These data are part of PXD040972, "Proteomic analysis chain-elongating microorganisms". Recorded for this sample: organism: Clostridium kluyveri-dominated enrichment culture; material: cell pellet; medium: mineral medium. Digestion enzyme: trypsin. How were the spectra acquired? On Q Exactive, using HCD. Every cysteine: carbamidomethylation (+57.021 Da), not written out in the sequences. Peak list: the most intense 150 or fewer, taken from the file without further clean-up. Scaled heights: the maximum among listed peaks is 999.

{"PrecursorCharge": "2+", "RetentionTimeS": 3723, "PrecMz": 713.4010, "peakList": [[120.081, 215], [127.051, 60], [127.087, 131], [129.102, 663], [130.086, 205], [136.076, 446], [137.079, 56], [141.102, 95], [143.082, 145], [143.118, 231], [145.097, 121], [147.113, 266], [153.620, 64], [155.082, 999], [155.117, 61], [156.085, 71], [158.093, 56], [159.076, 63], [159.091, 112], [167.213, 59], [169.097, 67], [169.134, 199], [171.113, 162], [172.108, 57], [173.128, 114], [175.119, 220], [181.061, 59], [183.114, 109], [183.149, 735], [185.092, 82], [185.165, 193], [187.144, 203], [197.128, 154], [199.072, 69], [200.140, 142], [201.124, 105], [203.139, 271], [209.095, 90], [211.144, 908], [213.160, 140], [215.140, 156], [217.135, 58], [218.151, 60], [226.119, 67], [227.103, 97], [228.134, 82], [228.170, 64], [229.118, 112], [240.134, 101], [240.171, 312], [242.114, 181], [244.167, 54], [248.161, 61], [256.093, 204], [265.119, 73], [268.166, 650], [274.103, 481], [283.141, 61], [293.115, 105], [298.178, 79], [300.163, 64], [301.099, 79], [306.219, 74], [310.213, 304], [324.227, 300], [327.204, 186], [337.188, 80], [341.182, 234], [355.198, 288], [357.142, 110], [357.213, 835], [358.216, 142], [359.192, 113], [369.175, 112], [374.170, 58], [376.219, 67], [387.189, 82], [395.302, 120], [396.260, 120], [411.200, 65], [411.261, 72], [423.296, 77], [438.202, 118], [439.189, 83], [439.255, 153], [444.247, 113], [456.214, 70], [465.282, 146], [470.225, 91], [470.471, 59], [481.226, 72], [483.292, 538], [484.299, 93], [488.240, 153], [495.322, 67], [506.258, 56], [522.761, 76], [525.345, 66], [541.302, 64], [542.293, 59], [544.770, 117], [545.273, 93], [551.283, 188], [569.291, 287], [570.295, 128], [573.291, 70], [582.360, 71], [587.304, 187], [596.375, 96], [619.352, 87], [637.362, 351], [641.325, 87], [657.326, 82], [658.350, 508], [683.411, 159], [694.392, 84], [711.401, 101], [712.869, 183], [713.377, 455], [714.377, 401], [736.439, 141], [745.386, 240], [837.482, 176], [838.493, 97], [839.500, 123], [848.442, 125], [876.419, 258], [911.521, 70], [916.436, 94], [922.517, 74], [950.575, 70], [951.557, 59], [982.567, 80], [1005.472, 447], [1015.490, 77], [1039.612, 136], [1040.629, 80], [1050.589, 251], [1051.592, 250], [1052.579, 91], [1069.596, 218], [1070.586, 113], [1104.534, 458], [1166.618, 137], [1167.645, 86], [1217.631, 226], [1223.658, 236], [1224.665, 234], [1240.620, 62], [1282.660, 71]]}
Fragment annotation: y2 (203.14), y4 (357.21), y5 (444.25), y8 (711.40), y9 (839.50), y11 (1039.61), b3 (274.10), b4 (387.19), b5 (488.24), b6 (587.30), b9 (911.52), b10 (982.57), b11 (1069.60), b13 (1223.66), b3-H2O (256.09), b4-H2O (369.18), b5-H2O (470.23), b6-H2O (569.29), b11-NH3 (1052.58), a4 (359.19), y4 iso1 (358.22), b6-H2O iso1 (570.30), b13 iso1 (1224.67)
Sequence: GDTITVKPVASPGIA - high
Monoisotopic mass: 1424.7875 Da
Matched intensity: 18%
Cleavages seen: 9 of 14
Cleavage: one end was not made by the enzyme
Order taken from the database: G1-T3, P8-V9, P12-G13, I14-A15